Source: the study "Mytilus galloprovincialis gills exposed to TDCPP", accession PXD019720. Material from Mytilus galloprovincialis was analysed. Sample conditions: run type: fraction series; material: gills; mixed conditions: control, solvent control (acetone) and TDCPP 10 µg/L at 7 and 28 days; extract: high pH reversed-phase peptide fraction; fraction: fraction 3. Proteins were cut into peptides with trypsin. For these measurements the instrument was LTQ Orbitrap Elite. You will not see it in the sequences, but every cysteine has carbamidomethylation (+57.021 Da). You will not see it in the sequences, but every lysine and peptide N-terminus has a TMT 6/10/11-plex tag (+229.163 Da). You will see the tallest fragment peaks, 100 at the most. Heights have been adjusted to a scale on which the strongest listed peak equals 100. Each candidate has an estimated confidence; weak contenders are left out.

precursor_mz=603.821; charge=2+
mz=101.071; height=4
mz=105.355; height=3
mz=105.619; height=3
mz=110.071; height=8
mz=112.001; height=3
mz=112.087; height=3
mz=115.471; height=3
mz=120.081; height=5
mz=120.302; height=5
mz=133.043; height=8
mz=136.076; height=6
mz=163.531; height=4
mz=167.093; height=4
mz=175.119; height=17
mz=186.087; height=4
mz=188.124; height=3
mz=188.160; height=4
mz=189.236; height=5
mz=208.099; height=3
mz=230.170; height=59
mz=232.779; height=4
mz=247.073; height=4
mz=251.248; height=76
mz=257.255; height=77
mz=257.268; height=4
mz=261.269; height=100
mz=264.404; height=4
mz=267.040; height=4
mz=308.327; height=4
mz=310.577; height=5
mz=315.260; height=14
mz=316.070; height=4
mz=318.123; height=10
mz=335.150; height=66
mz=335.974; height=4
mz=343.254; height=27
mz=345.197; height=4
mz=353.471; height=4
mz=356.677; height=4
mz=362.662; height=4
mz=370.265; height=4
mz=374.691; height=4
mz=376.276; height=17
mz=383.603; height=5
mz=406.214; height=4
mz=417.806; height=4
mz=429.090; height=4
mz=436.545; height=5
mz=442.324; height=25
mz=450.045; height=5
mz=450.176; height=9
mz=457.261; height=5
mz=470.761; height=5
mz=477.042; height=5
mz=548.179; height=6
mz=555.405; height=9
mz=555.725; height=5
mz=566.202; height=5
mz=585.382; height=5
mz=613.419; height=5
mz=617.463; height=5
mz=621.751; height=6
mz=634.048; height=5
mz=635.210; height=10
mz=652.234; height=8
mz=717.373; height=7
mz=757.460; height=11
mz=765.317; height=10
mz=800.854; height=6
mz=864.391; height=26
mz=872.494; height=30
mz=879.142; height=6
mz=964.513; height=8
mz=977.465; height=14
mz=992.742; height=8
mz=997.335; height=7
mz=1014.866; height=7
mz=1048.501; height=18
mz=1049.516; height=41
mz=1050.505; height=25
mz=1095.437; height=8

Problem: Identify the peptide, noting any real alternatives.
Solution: IVISDDCR 0.99

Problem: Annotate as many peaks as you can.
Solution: 175.119: y(1)+ | 335.150: y(2)+ | 450.176: y(3)+ | 652.234: y(5)+ | 765.317: y(6)+ | 864.391: y(7)+ | 343.254: b(1)+ | 442.324: b(2)+ | 555.405: b(3)+ | 757.460: b(5)+ | 872.494: b(6)+ | 318.123: y(2)-NH3+ | 548.179: y(4)-NH3+ | 635.210: y(5)-NH3+ | 315.260: a(1)+ | 112.087: Imm-R-NH3 | 133.043: Imm-C(cam) | 230.170: whole tag